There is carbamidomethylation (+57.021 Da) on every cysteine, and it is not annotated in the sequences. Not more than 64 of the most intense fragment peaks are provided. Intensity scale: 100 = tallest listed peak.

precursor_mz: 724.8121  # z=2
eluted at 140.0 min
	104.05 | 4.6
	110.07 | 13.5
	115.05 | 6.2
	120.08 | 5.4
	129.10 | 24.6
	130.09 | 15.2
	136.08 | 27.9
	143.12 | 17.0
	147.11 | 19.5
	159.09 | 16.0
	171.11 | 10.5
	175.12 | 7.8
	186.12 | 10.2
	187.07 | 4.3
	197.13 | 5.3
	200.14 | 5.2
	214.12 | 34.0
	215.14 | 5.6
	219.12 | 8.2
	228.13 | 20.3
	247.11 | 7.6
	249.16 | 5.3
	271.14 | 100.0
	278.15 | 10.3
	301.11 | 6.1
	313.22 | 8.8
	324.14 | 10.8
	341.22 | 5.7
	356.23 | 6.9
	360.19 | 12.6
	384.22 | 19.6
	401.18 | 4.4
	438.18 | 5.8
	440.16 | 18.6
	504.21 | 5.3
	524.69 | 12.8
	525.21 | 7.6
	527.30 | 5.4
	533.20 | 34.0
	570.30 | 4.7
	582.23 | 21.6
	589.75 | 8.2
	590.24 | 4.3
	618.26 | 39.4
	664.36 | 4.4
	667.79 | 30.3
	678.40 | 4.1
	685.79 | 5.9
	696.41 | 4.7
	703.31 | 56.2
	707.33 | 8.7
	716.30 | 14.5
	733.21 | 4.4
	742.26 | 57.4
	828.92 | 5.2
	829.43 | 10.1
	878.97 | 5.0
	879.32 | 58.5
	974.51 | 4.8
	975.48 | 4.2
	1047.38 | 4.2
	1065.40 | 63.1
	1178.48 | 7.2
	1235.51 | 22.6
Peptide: [+43.0058]-AVGIWHCGSCMK [0.99]
Chemical formula: C60H93N19O17S3
Calculated monoisotopic mass: 1447.6159 Da
Mass error: -4.3 ppm
Backbone bonds with an ion: 10 of 11
Fragment matches: b3 271.14; y8 1065.40; y7 879.32; y6 742.26; y10²⁺ 618.26; y8²⁺ 533.20; b2 214.12; y11²⁺ 667.79; y1-H2O 129.10; y10 1235.51; y5 582.23; b4 384.22; y1 147.11; y7²⁺ 440.16; int GI-CO 143.12; immonium W 159.09; y1-NH3 130.09; p-NH3²⁺ 716.30; immonium H 110.07; y8-NH3²⁺ 524.69; int WH 324.14; int GI 171.11; y2 278.15; a2 186.12; y9²⁺ 589.75; y9 1178.48; a4 356.23; b1 115.05; y3 438.18; b5 570.30; immonium M 104.05; y8-H2O 1047.38

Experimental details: The analysed material came from Homo sapiens. Fragmentation by HCD.